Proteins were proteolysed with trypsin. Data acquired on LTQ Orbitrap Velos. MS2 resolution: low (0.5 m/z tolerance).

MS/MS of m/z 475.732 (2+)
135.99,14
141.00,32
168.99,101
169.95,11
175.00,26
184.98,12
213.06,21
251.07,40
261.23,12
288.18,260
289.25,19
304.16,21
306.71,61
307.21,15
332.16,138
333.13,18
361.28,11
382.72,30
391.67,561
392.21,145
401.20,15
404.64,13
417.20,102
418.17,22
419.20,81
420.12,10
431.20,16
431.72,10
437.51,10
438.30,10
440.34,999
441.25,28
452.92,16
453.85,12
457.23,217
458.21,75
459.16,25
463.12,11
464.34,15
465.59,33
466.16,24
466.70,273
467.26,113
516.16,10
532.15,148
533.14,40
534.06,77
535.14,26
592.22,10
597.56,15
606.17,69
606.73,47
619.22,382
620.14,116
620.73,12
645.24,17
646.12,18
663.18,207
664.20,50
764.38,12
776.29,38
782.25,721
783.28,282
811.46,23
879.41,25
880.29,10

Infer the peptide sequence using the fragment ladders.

The neutral mass calculated from the precursor m/z 475.732 and charge 2+ is 949.449 Da.

y ladder (C-terminus first), start = water + proton (19.018):
y1 175.00: +155.98 = R
y2 288.18: +113.18 = L/I
y3 417.20: +129.02 = E
y4 532.15: +114.95 = D
y5 619.22: +87.07 = S
y6 782.25: +163.03 = Y
y7 879.41: +97.16 = P
Remaining mass between the last y ion and MH+: 71.05 = A

Starting from a proton (1.007), the b series reads from the N-terminus:
b2 168.99: +167.98 = perhaps A + P (order unknown)
b3 332.16: +163.17 = Y
b4 419.20: +87.04 = S
b5 534.06: +114.86 = D
b6 663.18: +129.12 = E
b7 776.29: +113.11 = L/I
End of the b ladder to MH+ - H2O: 156.16 = R

The peptide matched here is APYSDELR; its mass is calculated as 949.451 Da. The mass differences alone cannot distinguish L from I.

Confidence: 0.99
Peak assignments:
141.00 → a2
168.99 → b2
175.00 → y1
288.18 → y2
304.16 → a3
332.16 → b3
391.67 → y6++
417.20 → y3
418.17 → y3 13C
419.20 → b4
420.12 → b4 13C
440.34 → y7++
466.70 → p-H2O++
532.15 → y4
533.14 → y4 13C
534.06 → b5
535.14 → b5 13C
619.22 → y5
620.14 → y5 13C
663.18 → b6
664.20 → b6 13C
776.29 → b7
782.25 → y6
783.28 → y6 13C
879.41 → y7
880.29 → y7 13C